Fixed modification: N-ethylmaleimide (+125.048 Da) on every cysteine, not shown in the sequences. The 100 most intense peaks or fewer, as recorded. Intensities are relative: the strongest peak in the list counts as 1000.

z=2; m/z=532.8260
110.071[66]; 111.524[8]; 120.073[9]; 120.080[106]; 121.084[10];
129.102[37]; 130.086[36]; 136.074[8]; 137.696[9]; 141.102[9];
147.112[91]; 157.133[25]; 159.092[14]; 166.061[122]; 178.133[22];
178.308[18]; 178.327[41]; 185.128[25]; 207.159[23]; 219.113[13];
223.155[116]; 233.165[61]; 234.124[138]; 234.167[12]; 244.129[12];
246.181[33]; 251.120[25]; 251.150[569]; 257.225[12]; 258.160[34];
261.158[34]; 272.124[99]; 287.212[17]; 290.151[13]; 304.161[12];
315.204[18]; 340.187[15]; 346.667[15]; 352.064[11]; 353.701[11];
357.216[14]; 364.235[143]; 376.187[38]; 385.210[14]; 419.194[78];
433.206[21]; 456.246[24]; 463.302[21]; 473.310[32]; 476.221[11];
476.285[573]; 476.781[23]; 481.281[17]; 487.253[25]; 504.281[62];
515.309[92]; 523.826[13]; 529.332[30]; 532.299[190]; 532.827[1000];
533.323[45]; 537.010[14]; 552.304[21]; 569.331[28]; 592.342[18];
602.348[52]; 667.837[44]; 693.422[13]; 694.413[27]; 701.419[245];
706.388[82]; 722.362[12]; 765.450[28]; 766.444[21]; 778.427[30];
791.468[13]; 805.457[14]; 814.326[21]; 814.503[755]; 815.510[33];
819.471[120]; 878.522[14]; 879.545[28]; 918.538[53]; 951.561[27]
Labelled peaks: 110.071 -> immonium H; 129.102 -> y1-H2O; 130.086 -> y1-NH3; 147.112 -> y1; 223.155 -> a2; 246.181 -> y2; 251.150 -> b2; 353.701 -> b6++; 364.235 -> b3; 456.246 -> internal-LVEN; 463.302 -> b4; 473.310 -> y4; 476.285 -> y8++; 523.826 -> precursor-H2O++; 532.827 -> precursor++; 592.342 -> b5; 602.348 -> y5; 701.419 -> y6; 706.388 -> b6; 814.503 -> y7; 815.510 -> y7 isotope; 819.471 -> b7; 918.538 -> b8; 951.561 -> y8
Best candidate: LHLVENLVK [almost certain, 99%]
Molecular formula: C49H85N13O13
Precursor error: -1.4 ppm
Share of listed intensity explained: 68%
Bond coverage: 8 of 8
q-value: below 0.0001
Measured neutral mass: 1063.637 Da
Order not fixed by the main ion series: none

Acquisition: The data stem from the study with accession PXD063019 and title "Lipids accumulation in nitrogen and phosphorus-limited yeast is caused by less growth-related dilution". Species listed for the study: Yarrowia lipolytica and Rhodotorula toruloides. Conditions of this sample: strain: IFO0880; material: cells; method: label-free data-dependent acquisition, Orbitrap Fusion Lumos. Proteins were subjected to digestion with trypsin. How were the ions fragmented? By HCD.